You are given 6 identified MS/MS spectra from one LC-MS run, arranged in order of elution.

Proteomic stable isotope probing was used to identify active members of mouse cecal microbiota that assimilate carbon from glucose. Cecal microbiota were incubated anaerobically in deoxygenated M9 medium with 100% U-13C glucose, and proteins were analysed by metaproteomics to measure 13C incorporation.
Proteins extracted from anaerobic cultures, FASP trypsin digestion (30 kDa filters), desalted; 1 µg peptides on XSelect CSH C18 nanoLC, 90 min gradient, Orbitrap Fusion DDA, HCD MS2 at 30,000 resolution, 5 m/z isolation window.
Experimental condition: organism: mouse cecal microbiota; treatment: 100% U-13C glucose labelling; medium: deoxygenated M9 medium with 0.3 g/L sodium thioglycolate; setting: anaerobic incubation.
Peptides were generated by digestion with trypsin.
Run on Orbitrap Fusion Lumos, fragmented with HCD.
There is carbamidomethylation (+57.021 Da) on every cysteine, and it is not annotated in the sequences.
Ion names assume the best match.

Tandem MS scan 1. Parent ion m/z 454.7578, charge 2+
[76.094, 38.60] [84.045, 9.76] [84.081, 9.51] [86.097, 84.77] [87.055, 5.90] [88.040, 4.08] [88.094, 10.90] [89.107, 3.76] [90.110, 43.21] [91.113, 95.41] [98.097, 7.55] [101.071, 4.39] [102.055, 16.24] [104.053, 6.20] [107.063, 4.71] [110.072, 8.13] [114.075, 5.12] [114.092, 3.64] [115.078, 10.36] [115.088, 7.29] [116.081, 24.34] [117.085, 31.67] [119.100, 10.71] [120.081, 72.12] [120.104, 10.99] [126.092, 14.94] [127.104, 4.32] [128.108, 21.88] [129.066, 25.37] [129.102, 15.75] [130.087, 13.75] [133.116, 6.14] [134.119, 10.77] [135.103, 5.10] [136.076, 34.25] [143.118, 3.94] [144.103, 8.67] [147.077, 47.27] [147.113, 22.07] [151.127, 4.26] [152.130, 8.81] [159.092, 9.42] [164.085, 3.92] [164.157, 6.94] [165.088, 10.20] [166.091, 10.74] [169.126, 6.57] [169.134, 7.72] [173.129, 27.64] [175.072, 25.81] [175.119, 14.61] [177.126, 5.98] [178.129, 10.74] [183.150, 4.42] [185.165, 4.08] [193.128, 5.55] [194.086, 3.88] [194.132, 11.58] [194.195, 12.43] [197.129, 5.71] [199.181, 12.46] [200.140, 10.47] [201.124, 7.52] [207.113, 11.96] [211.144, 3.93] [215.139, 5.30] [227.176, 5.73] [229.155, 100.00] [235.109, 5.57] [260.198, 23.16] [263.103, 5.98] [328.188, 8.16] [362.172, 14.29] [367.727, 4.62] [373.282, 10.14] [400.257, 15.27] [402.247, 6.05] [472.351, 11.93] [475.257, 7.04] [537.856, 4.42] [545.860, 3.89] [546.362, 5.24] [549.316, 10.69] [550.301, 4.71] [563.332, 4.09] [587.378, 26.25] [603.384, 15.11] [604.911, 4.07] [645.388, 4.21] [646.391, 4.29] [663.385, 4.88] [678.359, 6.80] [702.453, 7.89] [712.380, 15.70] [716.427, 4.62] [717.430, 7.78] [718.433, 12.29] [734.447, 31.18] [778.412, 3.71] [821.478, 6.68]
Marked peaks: 147.113 = y1 +K; 260.198 = y2 +L; 373.282 = y3 +I; 472.351 = y4 +V; 587.378 = y5 +D; 734.447 = y6 +F; 367.727 = y6^2+; 821.478 = y7 +S; 175.072 = b2 +SS; 129.102 = y1-H2O; 130.087 = y1-NH3; 147.077 = a2; 328.188 = DVI internal; 362.172 = FDV internal; 475.257 = FDVI internal; 84.081 = imm K-NH3; 86.097 = imm L/I; 88.040 = imm D; 120.081 = imm F
Matches:
#1 SSFDVILK, probability 99%
Elemental formula: C42H69N9O13
Stretches of unproven order: none

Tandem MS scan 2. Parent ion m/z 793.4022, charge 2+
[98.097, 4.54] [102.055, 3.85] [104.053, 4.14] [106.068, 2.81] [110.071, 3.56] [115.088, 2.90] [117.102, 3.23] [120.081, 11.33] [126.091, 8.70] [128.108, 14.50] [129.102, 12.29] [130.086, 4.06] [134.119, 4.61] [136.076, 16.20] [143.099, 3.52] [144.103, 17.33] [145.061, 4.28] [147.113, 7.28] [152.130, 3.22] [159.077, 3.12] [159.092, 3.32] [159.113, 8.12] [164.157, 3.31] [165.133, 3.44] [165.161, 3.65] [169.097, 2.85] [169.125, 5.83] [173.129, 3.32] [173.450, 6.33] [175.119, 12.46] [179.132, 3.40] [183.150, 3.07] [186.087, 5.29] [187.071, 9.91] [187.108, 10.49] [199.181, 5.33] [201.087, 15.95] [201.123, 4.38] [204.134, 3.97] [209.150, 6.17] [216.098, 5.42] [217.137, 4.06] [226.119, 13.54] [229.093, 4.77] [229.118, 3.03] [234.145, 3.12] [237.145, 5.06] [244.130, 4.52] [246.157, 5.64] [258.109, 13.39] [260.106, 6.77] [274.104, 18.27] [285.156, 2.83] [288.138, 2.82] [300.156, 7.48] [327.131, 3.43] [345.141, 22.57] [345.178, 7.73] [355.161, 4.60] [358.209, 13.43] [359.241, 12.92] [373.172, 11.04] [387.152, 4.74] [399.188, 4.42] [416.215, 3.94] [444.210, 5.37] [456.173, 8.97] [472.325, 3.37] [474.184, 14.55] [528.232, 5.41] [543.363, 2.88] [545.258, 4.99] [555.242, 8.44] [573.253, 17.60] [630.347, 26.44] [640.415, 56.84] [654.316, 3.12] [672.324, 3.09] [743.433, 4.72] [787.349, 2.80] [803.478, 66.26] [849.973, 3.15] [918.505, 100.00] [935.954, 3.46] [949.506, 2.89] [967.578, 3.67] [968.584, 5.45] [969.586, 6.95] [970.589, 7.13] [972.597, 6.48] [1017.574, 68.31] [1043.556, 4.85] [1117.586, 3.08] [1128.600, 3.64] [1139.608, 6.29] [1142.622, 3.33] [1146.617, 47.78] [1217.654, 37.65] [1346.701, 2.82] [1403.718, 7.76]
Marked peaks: 147.113 = y1 +K; 204.134 = y2 +G; 630.347 = y6; 743.433 = y7 +I; 1043.556 = y9 +NW; 1142.622 = y10 +V; 229.093 = b2 +NN; 129.102 = y1-H2O; 130.086 = y1-NH3; 187.108 = y2-NH3; 102.055 = imm E; 159.092 = imm W
Matches:
#1 NNNTVNWIPESIGK, probability 90%
Elemental formula: C69H108N20O23
Stretches of unproven order: N3-T4, N6-W7, P9-I12

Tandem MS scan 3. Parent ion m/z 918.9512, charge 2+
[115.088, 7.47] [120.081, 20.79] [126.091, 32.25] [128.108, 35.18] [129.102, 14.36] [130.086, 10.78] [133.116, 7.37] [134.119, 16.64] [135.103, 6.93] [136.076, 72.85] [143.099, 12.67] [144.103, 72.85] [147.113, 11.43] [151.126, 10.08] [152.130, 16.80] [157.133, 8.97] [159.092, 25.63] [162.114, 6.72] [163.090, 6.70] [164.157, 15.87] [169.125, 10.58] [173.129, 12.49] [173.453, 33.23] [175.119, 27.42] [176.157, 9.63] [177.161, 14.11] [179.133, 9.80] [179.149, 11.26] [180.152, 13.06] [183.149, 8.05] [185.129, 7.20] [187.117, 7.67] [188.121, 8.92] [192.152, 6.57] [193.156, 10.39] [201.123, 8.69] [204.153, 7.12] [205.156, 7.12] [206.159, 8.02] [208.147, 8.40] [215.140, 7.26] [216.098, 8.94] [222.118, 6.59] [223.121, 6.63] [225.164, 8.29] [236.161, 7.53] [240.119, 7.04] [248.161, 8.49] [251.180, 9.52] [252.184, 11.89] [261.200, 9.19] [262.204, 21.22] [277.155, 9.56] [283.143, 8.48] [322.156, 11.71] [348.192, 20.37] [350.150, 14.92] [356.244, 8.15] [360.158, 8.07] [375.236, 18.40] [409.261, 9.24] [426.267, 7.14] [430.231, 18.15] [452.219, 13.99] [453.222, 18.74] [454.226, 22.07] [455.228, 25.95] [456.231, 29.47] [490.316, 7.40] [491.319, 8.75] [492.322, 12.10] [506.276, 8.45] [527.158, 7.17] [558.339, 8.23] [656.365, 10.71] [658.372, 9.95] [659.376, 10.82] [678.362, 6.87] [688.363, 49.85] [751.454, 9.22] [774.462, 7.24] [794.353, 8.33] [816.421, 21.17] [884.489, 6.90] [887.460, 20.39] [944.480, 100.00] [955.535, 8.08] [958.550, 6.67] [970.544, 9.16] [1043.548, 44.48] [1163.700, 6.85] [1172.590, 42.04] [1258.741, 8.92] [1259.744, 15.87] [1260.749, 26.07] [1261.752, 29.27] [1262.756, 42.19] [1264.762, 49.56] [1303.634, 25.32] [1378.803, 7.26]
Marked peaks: 175.119 = y1 +R; 375.236 = y3 +TV; 688.363 = y6 +PTD; 816.421 = y7 +Q; 887.460 = y8 +A; 944.480 = y9 +G; 1043.548 = y10 +V; 1172.590 = y11 +E; 1303.634 = y12 +M; 185.129 = b2 +AL; 348.192 = b3 +Y; 794.353 = b6 +WME; 157.133 = a2; 360.158 = MEV internal; 136.076 = imm Y; 159.092 = imm W
Matches:
#1 ALYWMEVGAQPTDTVR, probability 99%
Elemental formula: C82H125N21O25S
Stretches of unproven order: A1-L2, P11-D13, T14-V15

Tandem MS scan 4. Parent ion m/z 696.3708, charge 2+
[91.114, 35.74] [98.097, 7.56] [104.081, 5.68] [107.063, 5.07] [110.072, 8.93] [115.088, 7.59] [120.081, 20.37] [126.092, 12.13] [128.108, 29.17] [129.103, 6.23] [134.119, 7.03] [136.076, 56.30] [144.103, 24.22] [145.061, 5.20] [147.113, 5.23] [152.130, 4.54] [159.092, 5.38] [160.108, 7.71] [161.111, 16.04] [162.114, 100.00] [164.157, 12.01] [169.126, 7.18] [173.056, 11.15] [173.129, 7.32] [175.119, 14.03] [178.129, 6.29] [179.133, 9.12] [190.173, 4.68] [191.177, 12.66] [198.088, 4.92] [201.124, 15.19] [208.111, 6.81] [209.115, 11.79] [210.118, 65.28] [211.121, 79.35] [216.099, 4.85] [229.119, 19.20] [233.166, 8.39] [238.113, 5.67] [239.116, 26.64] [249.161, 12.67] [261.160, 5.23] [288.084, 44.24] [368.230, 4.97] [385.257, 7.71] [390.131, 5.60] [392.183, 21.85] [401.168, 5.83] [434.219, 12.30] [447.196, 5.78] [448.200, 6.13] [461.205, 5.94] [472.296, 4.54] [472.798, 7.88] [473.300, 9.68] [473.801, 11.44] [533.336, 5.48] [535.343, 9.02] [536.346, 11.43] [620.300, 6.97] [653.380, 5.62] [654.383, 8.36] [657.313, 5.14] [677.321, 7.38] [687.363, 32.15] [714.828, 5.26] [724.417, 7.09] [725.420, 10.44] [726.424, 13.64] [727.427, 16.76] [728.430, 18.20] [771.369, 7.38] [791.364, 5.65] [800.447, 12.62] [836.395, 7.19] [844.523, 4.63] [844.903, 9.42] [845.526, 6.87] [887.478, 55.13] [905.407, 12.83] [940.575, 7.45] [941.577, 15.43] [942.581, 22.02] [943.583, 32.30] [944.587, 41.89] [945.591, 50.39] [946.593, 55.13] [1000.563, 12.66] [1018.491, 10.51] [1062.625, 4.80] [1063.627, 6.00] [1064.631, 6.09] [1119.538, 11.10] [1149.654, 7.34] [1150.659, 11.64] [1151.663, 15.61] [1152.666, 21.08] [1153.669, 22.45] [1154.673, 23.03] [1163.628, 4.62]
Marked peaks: 175.119 = y1 +R; 385.257 = y3 +PL; 687.363 = y6 +GNM; 800.447 = y7 +L; 887.478 = y8 +S; 1000.563 = y9 +I; 1163.628 = y10 +Y; 229.119 = b2 +ID; 392.183 = b3 +Y; 368.230 = y3-NH3; 201.124 = a2; 136.076 = imm Y
Matches:
#1 IDYISLGNMPLR, probability 99%
Elemental formula: C62H102N16O18S
Stretches of unproven order: I1-D2, G7-M9, P10-L11

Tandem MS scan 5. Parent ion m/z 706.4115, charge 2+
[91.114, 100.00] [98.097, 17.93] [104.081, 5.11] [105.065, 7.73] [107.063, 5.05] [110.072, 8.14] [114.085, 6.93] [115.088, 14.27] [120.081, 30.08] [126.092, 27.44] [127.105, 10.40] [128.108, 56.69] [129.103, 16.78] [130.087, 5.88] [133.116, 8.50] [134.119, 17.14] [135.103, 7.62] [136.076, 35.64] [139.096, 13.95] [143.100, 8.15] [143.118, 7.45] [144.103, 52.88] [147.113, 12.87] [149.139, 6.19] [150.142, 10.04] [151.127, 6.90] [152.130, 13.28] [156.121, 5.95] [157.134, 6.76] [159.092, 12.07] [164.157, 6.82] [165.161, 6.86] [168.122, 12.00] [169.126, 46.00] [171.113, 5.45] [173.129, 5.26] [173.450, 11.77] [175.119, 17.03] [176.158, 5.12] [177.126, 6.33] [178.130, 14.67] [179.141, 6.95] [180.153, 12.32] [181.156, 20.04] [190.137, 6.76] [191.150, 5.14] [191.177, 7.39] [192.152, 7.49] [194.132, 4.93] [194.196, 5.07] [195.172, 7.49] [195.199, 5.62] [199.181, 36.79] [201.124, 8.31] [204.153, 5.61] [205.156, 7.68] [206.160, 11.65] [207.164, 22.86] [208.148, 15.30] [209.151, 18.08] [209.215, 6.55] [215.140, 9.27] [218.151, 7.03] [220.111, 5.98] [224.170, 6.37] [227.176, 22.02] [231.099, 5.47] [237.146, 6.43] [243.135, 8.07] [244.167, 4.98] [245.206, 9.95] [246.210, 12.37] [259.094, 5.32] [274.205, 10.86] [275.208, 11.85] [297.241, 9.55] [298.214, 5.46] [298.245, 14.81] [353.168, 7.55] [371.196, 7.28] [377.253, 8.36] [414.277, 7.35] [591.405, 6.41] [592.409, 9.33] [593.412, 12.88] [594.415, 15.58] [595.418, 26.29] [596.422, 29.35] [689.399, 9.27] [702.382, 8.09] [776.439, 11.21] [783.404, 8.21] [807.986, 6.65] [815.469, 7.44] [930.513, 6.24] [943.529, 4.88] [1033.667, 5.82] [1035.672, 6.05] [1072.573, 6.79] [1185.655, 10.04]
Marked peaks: 147.113 = y1 +K; 218.151 = y2 +A; 702.382 = y6; 815.469 = y7 +I; 943.529 = y8 +Q; 1072.573 = y9 +E; 1185.655 = y10 +L; 227.176 = b2 +LI; 129.103 = y1-H2O; 130.087 = y1-NH3; 201.124 = y2-NH3; 199.181 = a2
Matches:
#1 LILEQIENQLAK, probability 90%
Elemental formula: C63H110N16O20
Stretches of unproven order: E7-L10

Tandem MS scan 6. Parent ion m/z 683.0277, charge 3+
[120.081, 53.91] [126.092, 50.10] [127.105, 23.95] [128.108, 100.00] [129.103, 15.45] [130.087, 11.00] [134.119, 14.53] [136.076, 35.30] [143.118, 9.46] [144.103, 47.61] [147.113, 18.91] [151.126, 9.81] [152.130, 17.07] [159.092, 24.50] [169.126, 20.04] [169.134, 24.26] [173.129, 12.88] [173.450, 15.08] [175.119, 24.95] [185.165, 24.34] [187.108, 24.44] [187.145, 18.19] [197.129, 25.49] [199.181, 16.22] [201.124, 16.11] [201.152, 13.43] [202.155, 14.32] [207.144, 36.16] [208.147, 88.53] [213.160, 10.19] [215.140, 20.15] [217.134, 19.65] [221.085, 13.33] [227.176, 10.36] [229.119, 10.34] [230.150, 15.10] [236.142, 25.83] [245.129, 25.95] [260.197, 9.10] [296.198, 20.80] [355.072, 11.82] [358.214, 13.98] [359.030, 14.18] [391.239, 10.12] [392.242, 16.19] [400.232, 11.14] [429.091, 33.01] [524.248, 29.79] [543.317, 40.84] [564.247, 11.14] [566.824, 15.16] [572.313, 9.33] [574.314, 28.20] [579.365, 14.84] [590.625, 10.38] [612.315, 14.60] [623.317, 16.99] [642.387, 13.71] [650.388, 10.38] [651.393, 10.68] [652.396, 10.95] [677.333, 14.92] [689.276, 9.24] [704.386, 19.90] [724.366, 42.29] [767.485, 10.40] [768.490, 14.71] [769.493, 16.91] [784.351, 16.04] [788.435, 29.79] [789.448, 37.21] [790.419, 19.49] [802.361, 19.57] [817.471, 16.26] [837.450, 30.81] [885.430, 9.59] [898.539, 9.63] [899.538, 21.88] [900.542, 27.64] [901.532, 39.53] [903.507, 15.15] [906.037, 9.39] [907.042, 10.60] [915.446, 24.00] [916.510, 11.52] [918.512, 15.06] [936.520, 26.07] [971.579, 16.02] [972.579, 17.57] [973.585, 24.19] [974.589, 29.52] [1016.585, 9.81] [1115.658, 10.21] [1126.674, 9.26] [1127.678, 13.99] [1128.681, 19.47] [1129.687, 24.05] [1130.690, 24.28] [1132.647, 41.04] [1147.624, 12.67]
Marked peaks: 175.119 = y1 +R; 524.248 = y4 +YAD; 623.317 = y5 +V; 724.366 = y6 +T; 837.450 = y7 +I; 936.520 = y8 +V; 1132.647 = y10 +PV; 566.824 = y10^2+; 689.276 = b7; 802.361 = b8 +I; 915.446 = b9 +I; 918.512 = y8-H2O; 784.351 = b8-H2O; 136.076 = imm Y
Matches:
#1 TADQGDTIIPVVITVYADR, probability 99%
Elemental formula: C90H147N23O31
Stretches of unproven order: T1-T7, P10-V11, Y16-D18